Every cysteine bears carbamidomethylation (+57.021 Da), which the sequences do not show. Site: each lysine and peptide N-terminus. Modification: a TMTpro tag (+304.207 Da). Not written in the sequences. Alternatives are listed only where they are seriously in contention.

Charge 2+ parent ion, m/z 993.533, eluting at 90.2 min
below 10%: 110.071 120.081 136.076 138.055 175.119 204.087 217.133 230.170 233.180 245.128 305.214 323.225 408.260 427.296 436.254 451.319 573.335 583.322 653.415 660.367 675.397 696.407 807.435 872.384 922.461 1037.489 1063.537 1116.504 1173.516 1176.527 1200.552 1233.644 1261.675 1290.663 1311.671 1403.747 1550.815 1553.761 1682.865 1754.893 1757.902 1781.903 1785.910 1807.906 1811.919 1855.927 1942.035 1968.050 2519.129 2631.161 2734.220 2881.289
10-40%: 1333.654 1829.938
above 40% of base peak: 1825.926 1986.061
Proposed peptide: MFIGGLSWDTTK with a sodium ion in place of a proton (+21.982 Da); the site is not settled
Probability correct: 0.40
Alternatives: anything else 0.60
Annotated peaks:
120.081: imm(F)
305.214: intact tag
408.260: a1
436.254: b1
451.319: y1
583.322: b2
653.415: y3
696.407: b3
1063.537: y6
1233.644: y8
1290.663: y9
1333.654: b9
1403.747: y10
1550.815: y11
1986.061: p

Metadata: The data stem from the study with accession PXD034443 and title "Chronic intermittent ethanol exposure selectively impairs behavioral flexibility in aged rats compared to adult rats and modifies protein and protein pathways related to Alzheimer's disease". The sample was prepared from Rattus norvegicus. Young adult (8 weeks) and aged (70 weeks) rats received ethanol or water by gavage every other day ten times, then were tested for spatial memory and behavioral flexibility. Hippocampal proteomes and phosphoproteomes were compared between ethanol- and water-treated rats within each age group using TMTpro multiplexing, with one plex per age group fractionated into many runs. The sample: material: hippocampus; time: aged (70 weeks old at start); tmt mix: ethanol gavage and water gavage rats; fraction: 21. The peptides come from proteins digested with trypsin. MS/MS acquired on Q Exactive HF.